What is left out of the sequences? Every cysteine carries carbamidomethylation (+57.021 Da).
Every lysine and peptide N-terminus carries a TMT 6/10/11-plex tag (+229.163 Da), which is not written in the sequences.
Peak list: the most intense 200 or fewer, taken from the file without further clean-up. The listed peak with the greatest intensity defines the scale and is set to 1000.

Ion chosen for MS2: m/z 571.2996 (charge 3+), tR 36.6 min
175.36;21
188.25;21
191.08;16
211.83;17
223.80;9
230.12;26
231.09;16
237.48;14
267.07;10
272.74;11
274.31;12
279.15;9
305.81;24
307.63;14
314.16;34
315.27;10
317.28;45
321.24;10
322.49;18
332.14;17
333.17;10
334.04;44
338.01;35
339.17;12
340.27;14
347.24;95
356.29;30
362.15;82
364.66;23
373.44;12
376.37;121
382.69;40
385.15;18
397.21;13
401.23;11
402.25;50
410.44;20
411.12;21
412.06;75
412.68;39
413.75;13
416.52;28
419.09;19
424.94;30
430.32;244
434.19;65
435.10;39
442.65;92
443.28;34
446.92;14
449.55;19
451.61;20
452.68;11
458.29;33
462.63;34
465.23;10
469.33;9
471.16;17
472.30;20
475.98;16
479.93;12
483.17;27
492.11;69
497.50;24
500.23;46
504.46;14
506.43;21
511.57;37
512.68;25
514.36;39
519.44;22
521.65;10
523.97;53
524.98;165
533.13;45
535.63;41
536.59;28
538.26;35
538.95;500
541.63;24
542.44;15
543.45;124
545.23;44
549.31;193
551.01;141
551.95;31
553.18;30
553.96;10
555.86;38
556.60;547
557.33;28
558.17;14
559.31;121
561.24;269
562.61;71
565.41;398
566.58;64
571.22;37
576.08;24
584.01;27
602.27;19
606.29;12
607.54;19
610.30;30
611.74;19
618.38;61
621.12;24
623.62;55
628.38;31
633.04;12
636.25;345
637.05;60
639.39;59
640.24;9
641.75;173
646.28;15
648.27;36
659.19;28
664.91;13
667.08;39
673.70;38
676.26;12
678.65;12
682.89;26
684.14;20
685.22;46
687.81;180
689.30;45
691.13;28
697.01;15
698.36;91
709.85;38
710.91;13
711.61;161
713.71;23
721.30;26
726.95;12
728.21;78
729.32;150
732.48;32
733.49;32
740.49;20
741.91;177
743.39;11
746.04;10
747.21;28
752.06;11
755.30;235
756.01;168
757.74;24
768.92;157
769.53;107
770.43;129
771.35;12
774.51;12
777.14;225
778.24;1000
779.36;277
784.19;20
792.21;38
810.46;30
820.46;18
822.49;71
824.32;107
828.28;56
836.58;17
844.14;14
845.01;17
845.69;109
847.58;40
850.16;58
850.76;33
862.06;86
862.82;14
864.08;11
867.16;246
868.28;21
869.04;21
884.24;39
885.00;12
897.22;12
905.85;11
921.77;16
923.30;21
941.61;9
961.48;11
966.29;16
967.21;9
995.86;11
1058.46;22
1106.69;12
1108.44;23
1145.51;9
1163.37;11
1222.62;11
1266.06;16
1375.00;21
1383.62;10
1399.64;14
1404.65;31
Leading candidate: SLPTTVPESPNYR, carrying a sodium ion in place of a proton (+21.982 Da) at an undetermined site
P(correct): 0.90
Precursor neutral mass: 1710.877 Da
Peaks accounted for: 317.28: b1, 402.25: a2, 430.32: b2, 442.65: y7²⁺, 538.95: b8²⁺, 549.31: y4, 565.41: prec-H2O³⁺, 628.38: b4, 636.25: y5, 637.05: y5 M+1, 641.75: y11²⁺, 687.81: b11²⁺, 698.36: y12²⁺, 729.32: b5, 769.53: b12²⁺, 884.24: y7

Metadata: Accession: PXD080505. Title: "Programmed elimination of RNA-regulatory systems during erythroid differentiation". The study's record names Homo sapiens and Mus musculus. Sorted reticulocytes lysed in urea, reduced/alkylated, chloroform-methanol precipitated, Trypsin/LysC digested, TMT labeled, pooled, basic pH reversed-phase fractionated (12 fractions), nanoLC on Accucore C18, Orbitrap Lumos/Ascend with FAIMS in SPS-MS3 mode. The peptides result from digestion with trypsin. The peptide ions were fragmented by CID. MS2 resolution: low (0.5 m/z tolerance).